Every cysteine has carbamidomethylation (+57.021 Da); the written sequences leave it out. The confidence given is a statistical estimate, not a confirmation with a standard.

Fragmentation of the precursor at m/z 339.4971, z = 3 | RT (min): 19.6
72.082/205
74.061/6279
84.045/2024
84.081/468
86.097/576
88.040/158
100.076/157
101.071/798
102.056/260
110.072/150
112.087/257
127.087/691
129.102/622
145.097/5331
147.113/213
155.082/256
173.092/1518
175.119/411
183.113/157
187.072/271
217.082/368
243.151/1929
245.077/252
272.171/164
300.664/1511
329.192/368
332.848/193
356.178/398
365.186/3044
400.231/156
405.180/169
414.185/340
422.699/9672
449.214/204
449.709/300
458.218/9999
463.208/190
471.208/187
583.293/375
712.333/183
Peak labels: 175.119 = y1 +R; 272.171 = y2 +P; 329.192 = y3 +G; 243.151 = y4(2+) +R; 300.664 = y5(2+) +D; 365.186 = y6(2+) +E; 422.699 = y7(2+) +D; 458.218 = y8(2+) +A; 173.092 = b2 +TA; 583.293 = y5-17; 712.333 = y6-17; 356.178 = y6-18(2+); 414.185 = y7-17(2+); 449.214 = y8-18(2+); 449.709 = y8-17(2+); 155.082 = b2-18; 74.061 = a1; 145.097 = a2; 187.072 = internal AD; 217.082 = internal DE-28; 245.077 = internal DE; 84.045 = imm. E-18; 88.040 = imm. D; 102.056 = imm. E; 112.087 = imm. R-17
Candidates:
  TADEDRGPR, 99%
Chemical formula: C39H65N15O17
Theoretical neutral mass: 1015.4683 Da
Precursor mass error: +1.2 ppm
Intensity explained: 90%
Cleavages seen: 8 of 8
Residues the ladder does not order: none

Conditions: Sampled organism(s): Homo sapiens. Recorded for this sample: material: glioblastoma cell line cells. The peptide ions were fragmented by HCD.